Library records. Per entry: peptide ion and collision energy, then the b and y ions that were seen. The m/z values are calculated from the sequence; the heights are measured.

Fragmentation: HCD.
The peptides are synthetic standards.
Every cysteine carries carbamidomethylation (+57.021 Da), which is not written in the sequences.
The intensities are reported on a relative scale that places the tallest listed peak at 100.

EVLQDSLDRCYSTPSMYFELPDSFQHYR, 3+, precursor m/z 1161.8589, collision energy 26
175.119	1	y_1
229.118	2	b_2
338.182	2	y_2
419.204	1	y_6^2
470.261	1	b_4
475.241	2	y_3
525.244	9	y_8^2
581.786	4	y_9^2
585.288	1	b_5
603.300	2	y_4
646.307	1	y_10^2
719.841	2	y_11^2
733.833	1	b_12^2
750.368	1	y_5
784.357	1	b_13^2
801.373	1	y_12^2
837.400	4	y_6
866.893	1	y_13^2
876.399	2	b_15^2
952.427	1	y_7
958.935	6	y_15^2
1009.459	1	y_16^2
1023.451	1	b_17^2
1049.480	34	y_8
1056.532	1	b_9
1161.506	2	b_19^2
1162.564	100	y_9
1216.563	1	b_10
1291.607	5	y_10
1379.626	2	b_11
1438.675	5	y_11
1466.658	2	b_12
1567.706	7	b_13
1601.738	2	y_12
1916.864	1	y_15

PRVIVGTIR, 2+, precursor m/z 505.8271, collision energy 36
175.119	100	y_1
254.161	33	b_2
288.203	9	y_2
446.272	7	y_4
457.301	7	y_8^2
466.314	7	b_4
545.341	16	y_5
622.404	5	b_6
658.425	27	y_6
723.451	26	b_7
757.493	63	y_7
836.535	14	b_8

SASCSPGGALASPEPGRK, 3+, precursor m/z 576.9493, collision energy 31
147.113	6	y_1
159.076	34	b_2
229.148	2	y_4^2
246.108	9	b_3
342.195	13	y_6^2
385.711	13	y_7^2
421.230	1	y_8^2
457.288	29	y_4
477.772	2	y_9^2
493.171	2	b_5
513.291	2	y_10^2
541.801	3	y_11^2
570.312	6	y_12^2
586.331	3	y_5
618.838	100	y_13^2
662.354	70	y_14^2
683.383	43	y_6
742.370	20	y_15^2
770.416	24	y_7
775.304	7	b_9
785.886	46	y_16^2
841.453	20	y_8
888.388	4	b_10
954.537	6	y_9
1139.617	2	y_12
1236.670	4	y_13

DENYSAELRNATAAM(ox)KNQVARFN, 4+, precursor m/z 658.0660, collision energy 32
133.061	88	y_1
245.077	100	b_2
280.129	8	y_2
359.120	56	b_3
375.194	5	y_9^3
436.230	7	y_3
488.770	21	y_8^2
507.267	33	y_4
522.183	10	b_4
562.287	14	y_9^2
597.806	21	y_10^2
606.336	34	y_5
607.656	23	y_16^3
633.325	16	y_11^2
650.671	8	y_17^3
674.350	28	y_18^3
683.848	10	y_12^2
703.360	84	y_19^3
734.394	41	y_6
757.715	42	y_20^3
776.388	11	y_14^2
795.729	39	y_21^3
848.437	65	y_7
976.532	15	y_8

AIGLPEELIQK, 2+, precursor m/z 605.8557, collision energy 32
147.113	3	y_1
185.128	37	b_2
242.150	100	b_3
275.171	8	y_2
355.234	7	b_4
388.255	10	y_3
428.742	28	y_7^2
452.287	1	b_5
485.284	1	y_8^2
501.340	6	y_4
581.329	1	b_6
630.382	5	y_5
710.372	4	b_7
759.425	3	y_6
823.456	1	b_8
856.477	60	y_7
936.540	1	b_9
969.562	1	y_8
1026.583	16	y_9
1139.667	1	y_10

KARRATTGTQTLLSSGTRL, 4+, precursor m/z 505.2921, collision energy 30
132.102	14	y_1
267.156	2	y_5^2
310.672	4	y_6^2
357.872	3	b_10^3
367.214	3	y_7^2
389.251	3	y_3
391.555	13	b_11^3
429.249	2	b_12^3
446.272	28	y_4
466.944	2	b_13^3
472.275	7	b_9^2
495.955	3	b_14^3
533.304	34	y_5
536.305	33	b_10^2
586.828	88	b_11^2
620.336	96	y_6
629.689	2	b_18^3
643.370	100	b_12^2
699.912	20	b_13^2
733.420	45	y_7
743.428	2	b_14^2
846.504	2	y_8

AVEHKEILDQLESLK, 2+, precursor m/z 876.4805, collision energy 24
147.113	5	y_1
260.197	4	y_2
347.229	29	y_3
437.214	38	b_4
476.271	11	y_4
565.309	52	b_5
589.356	4	y_5
658.377	7	y_11^2
694.352	29	b_6
703.370	7	b_12^2
717.414	42	y_6
726.906	100	y_12^2
746.886	18	b_13^2
791.428	60	y_13^2
803.428	25	b_14^2
807.436	30	b_7
832.441	30	y_7
840.962	9	y_14^2
920.520	23	b_8
945.525	37	y_8
1035.547	46	b_9
1058.609	35	y_9
1163.605	8	b_10
1187.652	70	y_10
1276.690	17	b_11
1315.747	38	y_11
1405.732	22	b_12
1452.806	5	y_12

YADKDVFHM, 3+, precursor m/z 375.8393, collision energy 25
150.058	30	y_1
235.108	4	b_2
287.117	16	y_2
297.132	2	b_5^2
350.135	1	b_3
388.692	19	y_6^2
434.186	18	y_3
446.205	31	y_7^2
481.724	100	y_8^2
533.254	8	y_4
593.257	3	b_5
648.281	22	y_5
776.376	4	y_6
839.393	3	b_7
891.403	2	y_7

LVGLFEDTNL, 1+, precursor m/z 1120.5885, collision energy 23
213.160	2	b_2
246.145	3	y_2
270.181	6	b_3
347.193	5	y_3
383.265	18	b_4
462.219	7	y_4
530.334	37	b_5
591.262	39	y_5
659.376	66	b_6
738.330	72	y_6
774.403	96	b_7
851.415	16	y_7
875.451	100	b_8
908.436	97	y_8
989.494	99	b_9
1007.504	16	y_9

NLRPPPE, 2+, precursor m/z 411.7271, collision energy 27
228.134	9	b_2
241.148	25	b_4^2
245.113	22	y_2
289.674	13	b_5^2
338.200	6	b_6^2
342.166	28	y_3
384.235	100	b_3
439.219	66	y_4
481.288	26	b_4
578.341	3	b_5
595.320	61	y_5
708.404	9	y_6

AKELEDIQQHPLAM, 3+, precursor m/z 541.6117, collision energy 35
150.058	100	y_1
200.139	28	b_2
221.095	23	y_2
329.182	21	b_3
334.180	1	y_3
343.671	3	b_6^2
431.232	16	y_4
442.266	11	b_4
464.243	1	b_8^2
528.272	4	b_9^2
568.291	4	y_5
571.309	10	b_5
596.801	14	b_10^2
645.328	6	b_11^2
686.336	38	b_6
696.350	3	y_6
701.870	7	b_12^2
737.388	2	b_13^2
799.420	9	b_7
824.408	5	y_7
927.478	4	b_8
1055.537	10	b_9
1192.596	8	b_10

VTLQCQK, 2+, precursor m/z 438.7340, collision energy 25
147.113	30	y_1
201.123	62	b_2
338.676	20	y_5^2
389.200	7	y_6^2
435.202	10	y_3
563.261	34	y_4
676.345	100	y_5
777.392	52	y_6

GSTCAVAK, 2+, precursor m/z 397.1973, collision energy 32
145.061	19	b_2
147.113	100	y_1
218.150	82	y_2
317.218	35	y_3
325.171	8	y_6^2
388.255	62	y_4
548.286	72	y_5
649.334	38	y_6

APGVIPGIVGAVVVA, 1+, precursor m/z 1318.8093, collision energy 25
169.097	1	b_2
288.192	1	y_3
325.187	2	b_4
438.271	17	b_5
515.319	1	y_6
535.324	2	b_6
592.345	3	b_7
614.387	3	y_7
705.429	32	b_8
727.471	1	y_8
784.493	1	y_9
804.498	48	b_9
861.519	9	b_10
881.545	100	y_10
932.556	25	b_11
994.630	7	y_11
1031.625	66	b_12
1093.698	1	y_12
1130.693	65	b_13
1150.719	6	y_13
1229.762	63	b_14
1247.772	1	y_14